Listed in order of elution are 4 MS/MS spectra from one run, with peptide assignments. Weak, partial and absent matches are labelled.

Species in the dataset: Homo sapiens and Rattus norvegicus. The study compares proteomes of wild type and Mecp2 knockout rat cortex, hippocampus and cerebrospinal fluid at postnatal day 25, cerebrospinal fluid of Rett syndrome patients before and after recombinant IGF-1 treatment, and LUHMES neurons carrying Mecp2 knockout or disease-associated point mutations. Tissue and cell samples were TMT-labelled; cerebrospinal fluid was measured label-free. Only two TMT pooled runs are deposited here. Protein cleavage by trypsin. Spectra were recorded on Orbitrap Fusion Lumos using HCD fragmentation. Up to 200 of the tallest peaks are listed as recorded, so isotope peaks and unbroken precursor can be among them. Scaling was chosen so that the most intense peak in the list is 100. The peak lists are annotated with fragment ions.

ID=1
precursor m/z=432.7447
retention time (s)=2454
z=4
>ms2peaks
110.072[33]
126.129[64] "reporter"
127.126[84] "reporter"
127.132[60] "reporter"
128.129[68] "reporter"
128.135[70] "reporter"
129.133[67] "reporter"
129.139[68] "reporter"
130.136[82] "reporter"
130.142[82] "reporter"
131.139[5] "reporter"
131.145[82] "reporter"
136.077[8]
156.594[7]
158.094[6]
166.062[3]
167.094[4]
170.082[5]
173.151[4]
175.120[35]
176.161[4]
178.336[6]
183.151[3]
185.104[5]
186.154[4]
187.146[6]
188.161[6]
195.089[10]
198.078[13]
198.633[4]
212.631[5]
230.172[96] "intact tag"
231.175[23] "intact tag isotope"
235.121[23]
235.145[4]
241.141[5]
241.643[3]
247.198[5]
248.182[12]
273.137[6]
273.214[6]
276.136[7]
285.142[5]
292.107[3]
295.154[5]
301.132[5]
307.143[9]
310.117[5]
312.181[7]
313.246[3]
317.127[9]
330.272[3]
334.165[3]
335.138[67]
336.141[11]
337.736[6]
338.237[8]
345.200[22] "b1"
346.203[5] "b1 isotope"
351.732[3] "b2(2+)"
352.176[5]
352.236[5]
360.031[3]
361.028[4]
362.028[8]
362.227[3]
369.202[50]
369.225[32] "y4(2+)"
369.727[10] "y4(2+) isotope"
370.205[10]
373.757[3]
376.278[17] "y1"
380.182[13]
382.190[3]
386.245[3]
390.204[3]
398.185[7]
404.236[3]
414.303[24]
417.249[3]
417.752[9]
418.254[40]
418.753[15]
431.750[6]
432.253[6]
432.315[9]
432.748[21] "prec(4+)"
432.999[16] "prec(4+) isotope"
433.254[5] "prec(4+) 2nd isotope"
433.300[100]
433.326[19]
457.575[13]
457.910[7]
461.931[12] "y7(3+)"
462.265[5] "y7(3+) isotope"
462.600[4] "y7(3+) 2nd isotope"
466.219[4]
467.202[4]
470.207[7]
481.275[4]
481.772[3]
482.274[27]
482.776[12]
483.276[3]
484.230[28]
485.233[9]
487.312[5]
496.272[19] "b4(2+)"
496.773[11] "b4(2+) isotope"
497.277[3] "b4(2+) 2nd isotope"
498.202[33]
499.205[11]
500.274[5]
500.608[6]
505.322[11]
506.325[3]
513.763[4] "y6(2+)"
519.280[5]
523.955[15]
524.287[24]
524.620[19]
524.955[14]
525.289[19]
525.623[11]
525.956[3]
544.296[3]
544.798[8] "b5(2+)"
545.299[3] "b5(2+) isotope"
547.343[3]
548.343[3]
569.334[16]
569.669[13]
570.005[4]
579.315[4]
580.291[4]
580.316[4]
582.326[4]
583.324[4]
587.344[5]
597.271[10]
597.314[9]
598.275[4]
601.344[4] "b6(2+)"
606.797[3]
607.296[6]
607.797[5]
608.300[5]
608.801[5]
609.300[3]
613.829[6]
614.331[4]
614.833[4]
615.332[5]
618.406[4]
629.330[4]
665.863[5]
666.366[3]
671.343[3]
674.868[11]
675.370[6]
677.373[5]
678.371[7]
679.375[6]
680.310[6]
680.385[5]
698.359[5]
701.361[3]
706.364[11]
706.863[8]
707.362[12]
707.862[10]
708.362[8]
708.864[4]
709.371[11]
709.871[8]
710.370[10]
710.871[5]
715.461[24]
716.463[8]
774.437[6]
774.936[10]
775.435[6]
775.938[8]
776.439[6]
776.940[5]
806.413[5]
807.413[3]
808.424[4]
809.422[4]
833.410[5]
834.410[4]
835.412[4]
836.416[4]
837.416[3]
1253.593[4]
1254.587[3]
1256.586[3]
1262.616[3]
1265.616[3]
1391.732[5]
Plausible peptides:
* (tmt)-DK(tmt)C(cam)EPLEK(tmt) with a sodium ion in place of a proton (+21.982 Da) (unlocalised)	about even
Measured neutral mass: 1726.950 Da

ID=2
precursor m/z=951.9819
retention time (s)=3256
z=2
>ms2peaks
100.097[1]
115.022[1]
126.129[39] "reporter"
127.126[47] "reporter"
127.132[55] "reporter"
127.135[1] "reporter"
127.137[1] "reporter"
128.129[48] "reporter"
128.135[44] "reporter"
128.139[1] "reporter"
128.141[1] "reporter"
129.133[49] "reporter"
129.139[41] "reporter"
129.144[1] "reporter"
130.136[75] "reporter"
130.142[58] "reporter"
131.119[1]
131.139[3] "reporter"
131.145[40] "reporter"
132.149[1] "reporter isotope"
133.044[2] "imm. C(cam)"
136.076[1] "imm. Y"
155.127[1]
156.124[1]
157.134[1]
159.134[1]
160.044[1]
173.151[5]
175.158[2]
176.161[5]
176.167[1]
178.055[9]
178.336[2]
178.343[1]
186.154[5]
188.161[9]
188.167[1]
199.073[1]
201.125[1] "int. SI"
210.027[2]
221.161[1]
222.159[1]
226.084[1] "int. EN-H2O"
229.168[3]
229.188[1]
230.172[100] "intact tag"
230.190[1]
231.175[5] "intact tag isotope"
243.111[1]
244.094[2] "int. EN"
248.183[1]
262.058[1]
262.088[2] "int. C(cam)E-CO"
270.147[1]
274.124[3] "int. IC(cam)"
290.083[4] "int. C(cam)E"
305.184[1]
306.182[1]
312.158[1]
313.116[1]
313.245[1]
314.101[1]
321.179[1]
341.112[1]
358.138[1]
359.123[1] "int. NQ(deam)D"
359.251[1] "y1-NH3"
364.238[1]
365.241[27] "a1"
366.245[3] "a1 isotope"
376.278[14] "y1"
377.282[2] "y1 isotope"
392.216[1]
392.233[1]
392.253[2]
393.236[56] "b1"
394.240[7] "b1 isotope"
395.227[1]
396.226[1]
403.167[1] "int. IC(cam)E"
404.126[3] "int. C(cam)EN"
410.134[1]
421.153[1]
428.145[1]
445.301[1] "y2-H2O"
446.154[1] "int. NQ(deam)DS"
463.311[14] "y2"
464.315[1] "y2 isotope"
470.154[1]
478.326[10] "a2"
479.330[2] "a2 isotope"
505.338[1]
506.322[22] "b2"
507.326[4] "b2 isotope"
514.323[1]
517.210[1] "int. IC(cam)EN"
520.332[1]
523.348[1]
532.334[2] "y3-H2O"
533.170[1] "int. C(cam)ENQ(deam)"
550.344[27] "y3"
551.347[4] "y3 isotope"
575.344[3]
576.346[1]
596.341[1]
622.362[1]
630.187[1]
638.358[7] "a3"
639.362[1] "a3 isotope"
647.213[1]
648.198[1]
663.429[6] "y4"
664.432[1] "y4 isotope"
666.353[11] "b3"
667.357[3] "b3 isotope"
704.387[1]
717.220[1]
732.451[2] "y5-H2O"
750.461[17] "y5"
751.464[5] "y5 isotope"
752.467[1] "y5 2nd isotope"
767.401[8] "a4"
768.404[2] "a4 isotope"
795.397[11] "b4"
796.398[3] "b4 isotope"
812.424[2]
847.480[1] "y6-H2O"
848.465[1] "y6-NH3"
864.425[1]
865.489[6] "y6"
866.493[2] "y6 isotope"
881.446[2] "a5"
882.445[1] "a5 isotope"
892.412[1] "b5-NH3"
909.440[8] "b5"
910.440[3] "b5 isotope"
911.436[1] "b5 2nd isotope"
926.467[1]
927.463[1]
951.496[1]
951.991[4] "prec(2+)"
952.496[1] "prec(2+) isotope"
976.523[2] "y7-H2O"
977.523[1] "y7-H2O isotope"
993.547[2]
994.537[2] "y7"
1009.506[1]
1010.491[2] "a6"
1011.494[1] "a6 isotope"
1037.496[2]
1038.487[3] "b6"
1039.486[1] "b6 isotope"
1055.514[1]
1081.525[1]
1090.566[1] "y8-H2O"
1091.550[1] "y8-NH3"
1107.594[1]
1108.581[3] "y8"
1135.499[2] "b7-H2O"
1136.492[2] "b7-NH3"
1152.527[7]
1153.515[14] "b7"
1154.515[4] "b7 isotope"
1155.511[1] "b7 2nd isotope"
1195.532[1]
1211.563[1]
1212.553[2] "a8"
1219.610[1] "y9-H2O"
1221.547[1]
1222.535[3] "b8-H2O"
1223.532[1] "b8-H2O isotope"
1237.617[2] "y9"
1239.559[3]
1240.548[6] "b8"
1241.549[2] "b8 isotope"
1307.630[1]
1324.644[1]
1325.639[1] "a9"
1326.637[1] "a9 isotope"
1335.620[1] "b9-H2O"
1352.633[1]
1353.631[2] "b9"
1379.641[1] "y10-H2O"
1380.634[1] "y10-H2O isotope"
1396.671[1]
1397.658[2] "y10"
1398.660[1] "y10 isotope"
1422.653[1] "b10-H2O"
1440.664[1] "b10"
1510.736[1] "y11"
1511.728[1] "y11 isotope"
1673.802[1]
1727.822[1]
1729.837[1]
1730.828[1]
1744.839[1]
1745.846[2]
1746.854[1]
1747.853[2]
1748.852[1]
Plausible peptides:
* (tmt)-YIC(cam)ENQ(deam)DSISSK(tmt)	highly likely
* (tmt)-YIC(cam)EN(deam)QDSISSK(tmt)	less likely
Same sequence; the site is what is uncertain.
Elemental formula: C75[13C]8H133N17[15N]2O29S
Calculated mass: 1901.9446 Da
Error: +2.4 ppm
Measured neutral mass: 1901.949 Da

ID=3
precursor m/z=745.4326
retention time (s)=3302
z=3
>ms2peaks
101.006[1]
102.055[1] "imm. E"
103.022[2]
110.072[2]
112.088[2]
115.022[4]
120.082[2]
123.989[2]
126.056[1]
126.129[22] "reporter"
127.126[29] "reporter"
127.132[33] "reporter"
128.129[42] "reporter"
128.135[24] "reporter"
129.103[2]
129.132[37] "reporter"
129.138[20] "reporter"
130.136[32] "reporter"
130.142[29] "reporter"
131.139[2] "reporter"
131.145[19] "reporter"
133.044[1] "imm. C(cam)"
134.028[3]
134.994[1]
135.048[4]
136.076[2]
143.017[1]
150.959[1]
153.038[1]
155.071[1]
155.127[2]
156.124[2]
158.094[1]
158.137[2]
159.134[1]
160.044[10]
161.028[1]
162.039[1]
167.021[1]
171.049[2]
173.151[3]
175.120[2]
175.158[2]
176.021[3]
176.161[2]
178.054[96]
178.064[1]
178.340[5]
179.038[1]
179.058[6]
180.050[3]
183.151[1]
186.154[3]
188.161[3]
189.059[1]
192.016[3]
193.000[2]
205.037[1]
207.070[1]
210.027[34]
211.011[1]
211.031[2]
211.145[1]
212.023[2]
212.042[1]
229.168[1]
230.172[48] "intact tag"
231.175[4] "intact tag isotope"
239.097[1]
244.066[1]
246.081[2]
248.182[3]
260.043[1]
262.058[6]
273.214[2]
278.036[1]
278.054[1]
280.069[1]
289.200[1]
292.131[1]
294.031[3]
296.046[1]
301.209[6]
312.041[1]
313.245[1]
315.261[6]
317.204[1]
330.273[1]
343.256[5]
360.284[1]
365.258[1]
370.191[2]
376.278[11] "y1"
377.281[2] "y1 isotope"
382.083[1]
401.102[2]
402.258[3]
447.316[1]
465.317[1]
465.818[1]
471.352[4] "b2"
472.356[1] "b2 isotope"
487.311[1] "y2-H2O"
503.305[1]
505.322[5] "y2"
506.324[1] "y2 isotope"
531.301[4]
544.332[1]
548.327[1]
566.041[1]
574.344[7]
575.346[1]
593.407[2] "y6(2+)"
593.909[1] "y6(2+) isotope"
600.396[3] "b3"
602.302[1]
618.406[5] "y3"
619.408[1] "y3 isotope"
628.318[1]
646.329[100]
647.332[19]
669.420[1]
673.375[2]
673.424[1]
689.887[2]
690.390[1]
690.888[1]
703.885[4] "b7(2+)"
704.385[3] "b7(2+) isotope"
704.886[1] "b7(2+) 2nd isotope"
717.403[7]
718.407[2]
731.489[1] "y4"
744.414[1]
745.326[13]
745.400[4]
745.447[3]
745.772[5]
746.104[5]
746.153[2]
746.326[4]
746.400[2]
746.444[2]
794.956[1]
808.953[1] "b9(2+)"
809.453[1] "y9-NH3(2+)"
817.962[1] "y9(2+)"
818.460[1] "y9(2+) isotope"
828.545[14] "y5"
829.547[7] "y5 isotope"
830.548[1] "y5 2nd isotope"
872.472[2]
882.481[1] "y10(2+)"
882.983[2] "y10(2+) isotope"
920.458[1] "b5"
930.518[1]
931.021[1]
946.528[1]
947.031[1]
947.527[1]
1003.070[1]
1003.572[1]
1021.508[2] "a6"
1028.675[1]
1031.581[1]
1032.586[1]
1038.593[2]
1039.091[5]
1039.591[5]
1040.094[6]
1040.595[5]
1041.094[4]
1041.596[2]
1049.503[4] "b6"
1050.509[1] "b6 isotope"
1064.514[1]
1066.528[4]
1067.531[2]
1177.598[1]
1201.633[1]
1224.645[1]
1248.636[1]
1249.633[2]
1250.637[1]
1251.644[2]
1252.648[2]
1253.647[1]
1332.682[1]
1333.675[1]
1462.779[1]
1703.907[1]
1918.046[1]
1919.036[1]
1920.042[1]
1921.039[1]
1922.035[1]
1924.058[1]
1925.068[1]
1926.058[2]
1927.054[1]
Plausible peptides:
* LK(tmt)EC(cam)C(cam)EK(tmt)PLLEK(tmt)	highly likely
Elemental formula: C90[13C]12H175N20[15N]3O27S2
Calculated mass: 2233.2783 Da
Error: -1.0 ppm
Measured neutral mass: 2233.276 Da

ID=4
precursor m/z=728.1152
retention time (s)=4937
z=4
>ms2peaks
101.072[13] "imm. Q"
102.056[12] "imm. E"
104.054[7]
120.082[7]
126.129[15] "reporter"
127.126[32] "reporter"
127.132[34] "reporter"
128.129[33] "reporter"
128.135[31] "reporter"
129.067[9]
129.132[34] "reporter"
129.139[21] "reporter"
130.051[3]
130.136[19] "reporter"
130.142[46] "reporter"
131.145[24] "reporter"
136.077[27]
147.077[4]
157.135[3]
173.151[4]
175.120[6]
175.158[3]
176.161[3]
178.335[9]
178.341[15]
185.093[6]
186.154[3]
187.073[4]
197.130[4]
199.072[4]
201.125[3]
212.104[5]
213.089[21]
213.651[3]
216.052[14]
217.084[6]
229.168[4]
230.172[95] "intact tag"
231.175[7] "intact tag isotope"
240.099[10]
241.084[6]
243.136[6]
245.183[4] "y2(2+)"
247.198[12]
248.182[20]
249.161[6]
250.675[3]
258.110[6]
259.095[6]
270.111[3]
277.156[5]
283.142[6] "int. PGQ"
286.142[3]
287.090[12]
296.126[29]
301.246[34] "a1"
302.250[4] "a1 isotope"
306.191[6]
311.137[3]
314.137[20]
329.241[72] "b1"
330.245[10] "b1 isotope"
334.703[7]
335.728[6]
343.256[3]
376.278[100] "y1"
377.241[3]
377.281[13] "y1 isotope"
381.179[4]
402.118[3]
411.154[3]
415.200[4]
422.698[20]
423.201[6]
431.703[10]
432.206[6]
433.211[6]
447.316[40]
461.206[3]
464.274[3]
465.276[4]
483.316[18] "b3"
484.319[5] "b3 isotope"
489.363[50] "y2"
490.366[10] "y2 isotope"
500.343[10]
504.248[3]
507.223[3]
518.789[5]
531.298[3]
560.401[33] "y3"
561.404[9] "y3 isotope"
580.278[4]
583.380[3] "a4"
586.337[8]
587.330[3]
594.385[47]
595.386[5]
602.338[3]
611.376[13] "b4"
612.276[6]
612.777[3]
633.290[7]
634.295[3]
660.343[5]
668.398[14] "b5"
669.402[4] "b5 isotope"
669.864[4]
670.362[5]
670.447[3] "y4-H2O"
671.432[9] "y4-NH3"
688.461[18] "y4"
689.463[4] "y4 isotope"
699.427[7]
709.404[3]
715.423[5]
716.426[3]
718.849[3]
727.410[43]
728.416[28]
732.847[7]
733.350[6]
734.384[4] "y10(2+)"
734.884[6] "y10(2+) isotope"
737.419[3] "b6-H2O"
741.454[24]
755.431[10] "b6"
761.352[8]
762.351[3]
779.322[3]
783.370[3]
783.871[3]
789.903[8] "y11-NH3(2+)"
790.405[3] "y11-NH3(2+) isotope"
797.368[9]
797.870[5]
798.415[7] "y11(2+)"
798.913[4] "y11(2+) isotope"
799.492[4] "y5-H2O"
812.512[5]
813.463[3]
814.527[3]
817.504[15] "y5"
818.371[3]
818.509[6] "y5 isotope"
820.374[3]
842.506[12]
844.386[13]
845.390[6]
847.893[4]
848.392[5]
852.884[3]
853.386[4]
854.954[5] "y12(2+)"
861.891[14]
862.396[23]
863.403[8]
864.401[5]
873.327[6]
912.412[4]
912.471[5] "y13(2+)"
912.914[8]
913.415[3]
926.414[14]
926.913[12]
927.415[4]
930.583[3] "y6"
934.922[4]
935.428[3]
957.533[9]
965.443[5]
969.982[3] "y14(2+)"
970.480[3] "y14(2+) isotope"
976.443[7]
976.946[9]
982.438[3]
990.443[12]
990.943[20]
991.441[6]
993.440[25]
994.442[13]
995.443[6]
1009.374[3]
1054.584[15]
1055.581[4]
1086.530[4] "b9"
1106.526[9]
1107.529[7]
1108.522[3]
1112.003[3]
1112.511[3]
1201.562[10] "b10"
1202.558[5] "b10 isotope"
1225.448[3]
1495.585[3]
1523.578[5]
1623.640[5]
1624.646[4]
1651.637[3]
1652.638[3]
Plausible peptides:
* (tmt)-VPGQGSSEDDLQEEEQIEQAIK(tmt) + a sodium ion in place of a proton (+21.982 Da) (site open)	highly likely
Measured neutral mass: 2908.432 Da